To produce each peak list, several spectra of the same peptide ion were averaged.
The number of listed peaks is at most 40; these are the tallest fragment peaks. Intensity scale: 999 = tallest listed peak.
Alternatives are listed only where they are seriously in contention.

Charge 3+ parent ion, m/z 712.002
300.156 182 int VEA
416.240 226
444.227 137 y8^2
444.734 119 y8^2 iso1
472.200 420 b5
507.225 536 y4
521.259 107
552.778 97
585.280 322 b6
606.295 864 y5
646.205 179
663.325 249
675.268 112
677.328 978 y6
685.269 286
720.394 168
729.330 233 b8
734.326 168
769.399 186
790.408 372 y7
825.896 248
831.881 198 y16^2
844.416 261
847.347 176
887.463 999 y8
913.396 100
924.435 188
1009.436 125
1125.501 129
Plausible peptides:
- DGVEALGSMGNDTPLAVMSNR | 0.90
Theoretical neutral mass: 2132.9831 Da | Bonds covered: 8 of 20

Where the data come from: Source organism: Zea mays. Fragmentation = CID.